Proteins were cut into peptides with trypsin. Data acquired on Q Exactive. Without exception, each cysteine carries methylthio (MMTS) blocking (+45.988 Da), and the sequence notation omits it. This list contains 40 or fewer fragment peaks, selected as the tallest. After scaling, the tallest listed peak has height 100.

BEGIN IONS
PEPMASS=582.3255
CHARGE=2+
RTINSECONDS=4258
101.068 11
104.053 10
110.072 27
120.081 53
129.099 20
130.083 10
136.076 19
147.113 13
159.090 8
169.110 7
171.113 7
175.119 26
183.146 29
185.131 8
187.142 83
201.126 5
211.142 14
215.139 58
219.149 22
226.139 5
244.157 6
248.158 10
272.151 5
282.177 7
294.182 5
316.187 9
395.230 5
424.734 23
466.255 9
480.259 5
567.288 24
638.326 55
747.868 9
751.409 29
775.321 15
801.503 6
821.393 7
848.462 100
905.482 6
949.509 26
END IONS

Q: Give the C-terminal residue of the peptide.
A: Arginine, R.

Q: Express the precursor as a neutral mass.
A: Applying (m/z − 1.00728) × 2 yields 1162.636 Da.

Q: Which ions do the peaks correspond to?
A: 175.119 -> y1 +R | 480.259 -> y4 +AYA | 567.288 -> y5 +S | 638.326 -> y6 +A | 751.409 -> y7 +L | 848.462 -> y8 +P | 424.734 -> y8++ | 949.509 -> y9 +T | 215.139 -> b2 +TL | 316.187 -> b3 +T | 466.255 -> y9-H2O++ | 395.230 -> b4-H2O | 187.142 -> a2 | 211.142 -> internal PL | 136.076 -> Y immonium

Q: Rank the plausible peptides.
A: TLTPLASAYAR
Estimated probability: 99%

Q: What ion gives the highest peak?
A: The signal at m/z 848.462 is annotated y8: the last 8 residues (PLASAYAR), charge 1+.

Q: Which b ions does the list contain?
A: b2 and b3.

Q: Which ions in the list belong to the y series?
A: y1, y4, y5, y6, y7, y8 and y9.